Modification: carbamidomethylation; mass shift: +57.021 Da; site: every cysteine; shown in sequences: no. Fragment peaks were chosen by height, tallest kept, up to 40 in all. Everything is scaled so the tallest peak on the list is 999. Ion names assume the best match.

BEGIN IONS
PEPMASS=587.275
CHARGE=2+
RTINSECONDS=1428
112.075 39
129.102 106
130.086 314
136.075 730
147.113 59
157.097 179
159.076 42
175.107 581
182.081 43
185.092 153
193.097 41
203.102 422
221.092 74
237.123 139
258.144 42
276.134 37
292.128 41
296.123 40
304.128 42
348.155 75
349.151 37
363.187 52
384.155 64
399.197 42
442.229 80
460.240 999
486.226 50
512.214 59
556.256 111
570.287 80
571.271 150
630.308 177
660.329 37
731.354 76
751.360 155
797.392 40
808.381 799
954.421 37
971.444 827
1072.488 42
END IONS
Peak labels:
147.113: y(1) +K
363.187: y(3) +SE
460.240: y(4) +P
751.360: y(6) +YQ
808.381: y(7) +G
971.444: y(8) +Y
486.226: y(8) 2+
1072.488: y(9) +T
203.102: b(2) +TT
129.102: y(1)-H2O
130.086: y(1)-NH3
258.144: y(2)-H2O
442.229: y(4)-H2O
570.287: y(5)-H2O
571.271: y(5)-NH3
954.421: y(8)-NH3
185.092: b(2)-H2O
348.155: b(3)-H2O
175.107: a(2)
193.097: internal-YG-CO
221.092: internal-YG
292.128: internal-YQ
349.151: internal-GYQ
384.155: internal-YGY
512.214: internal-YGYQ
136.075: imm Y
Likeliest peptide: TTYGYQPSEK (confident)
Theoretical neutral mass: 1172.5350 Da
Share of listed intensity explained: 85%
Bonds covered: 7 of 9
Observed mass: 1172.535 Da
Peptide ends: one end was not made by the enzyme
Order not shown by the fragments: Y5-Q6, S8-E9

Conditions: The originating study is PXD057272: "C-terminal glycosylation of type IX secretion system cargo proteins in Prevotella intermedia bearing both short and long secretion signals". Species of origin: Prevotella intermedia ATCC 25611 = DSM 20706. The digest was prepared with trypsin. Instrument: Orbitrap Fusion Lumos, HCD.